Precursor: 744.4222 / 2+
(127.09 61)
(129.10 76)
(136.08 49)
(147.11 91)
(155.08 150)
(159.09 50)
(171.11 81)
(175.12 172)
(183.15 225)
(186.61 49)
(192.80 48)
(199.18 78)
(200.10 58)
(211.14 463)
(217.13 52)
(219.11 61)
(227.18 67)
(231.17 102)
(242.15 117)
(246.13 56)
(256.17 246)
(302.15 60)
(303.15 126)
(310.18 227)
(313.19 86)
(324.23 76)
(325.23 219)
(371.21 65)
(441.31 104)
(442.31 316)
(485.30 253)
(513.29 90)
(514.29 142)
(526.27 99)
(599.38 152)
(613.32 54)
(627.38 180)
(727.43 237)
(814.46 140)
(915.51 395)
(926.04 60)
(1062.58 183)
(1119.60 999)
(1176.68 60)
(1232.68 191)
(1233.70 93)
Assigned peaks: 175.12 -> y1 | 727.43 -> y6 | 814.46 -> y7 | 915.51 -> y8 | 1062.58 -> y9 | 1119.60 -> y10 | 1232.68 -> y11 | 256.17 -> b3 | 513.29 -> y4-18 | 159.09 -> W immonium
Candidate: AAILGFTSPVWAVR
Match confidence: almost certain
Modifications: none
Elemental formula: C71H110N18O17
Calculated monoisotopic mass: 1486.8296 Da
Error: +0.1 ppm
Bonds covered: 7 of 13
Precursor neutral mass: 1486.830 Da
Residues whose order the peaks leave open: A1-I3, P9-V13

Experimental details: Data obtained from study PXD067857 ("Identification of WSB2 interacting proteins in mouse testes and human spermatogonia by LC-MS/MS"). Species in the dataset: Homo sapiens and Mus musculus. Experimental condition: material: testis lysate; treatment: anti-WSB2 pull-down. Cleavage enzyme: trypsin. Acquisition was done on Orbitrap Fusion Lumos. Fragment m/z values are singly charged equivalents where a charge could be assigned, and as recorded otherwise.